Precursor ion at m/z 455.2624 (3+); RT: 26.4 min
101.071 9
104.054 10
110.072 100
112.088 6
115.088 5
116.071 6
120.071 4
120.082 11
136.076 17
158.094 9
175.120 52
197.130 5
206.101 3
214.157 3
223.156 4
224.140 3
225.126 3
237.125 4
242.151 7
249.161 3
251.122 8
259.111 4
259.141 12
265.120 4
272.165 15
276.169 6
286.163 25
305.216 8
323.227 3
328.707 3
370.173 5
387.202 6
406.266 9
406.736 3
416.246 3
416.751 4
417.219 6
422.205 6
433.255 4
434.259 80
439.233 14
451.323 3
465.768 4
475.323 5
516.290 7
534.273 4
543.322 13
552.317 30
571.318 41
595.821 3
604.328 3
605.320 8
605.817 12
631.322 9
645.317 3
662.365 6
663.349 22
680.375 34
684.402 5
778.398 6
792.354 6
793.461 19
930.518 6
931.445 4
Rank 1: (tmtpro)-EHLQLYTR [99%]
Modified residues: a TMTpro tag on the N-terminus
Formula: C55[13C]7H99N15[15N]2O17
Calculated monoisotopic mass: 1362.7580 Da
Matched intensity: 74%
Bonds covered: 7 of 7
Protein: ATP-binding cassette sub-family A member 2 (Abca2, P41234)
Position in protein: 2147-2154
Organism: Mus musculus
Order not shown by the fragments: none
Fragment assignments:
  110.072 imm H
  434.259 b1
  175.120 y1
  571.318 b2
  680.375 y5
  552.317 y4
  286.163 b2^2
  663.349 y5-NH3
  793.461 y6
  136.076 imm Y
  439.233 y3
  543.322 a2
  259.141 y2-NH3
  406.266 a1
  158.094 y1-NH3
  101.071 imm Q
  305.216 tag ion
  242.151 LQ internal
  662.365 y5-H2O
  930.518 y7
  112.088 imm R-NH3
  422.205 y3-NH3
  276.169 y2
  684.402 b3
  265.120 YT internal
  465.768 y7^2
  237.125 YT-CO internal
  214.157 LQ-CO internal
  406.736 b4^2

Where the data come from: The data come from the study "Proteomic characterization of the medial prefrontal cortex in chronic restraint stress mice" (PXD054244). The sample was obtained from Mus musculus. Sample conditions: material: medial prefrontal cortex. The peptides come from proteins digested with trypsin. Tandem mass spectra were obtained on Orbitrap Fusion Lumos.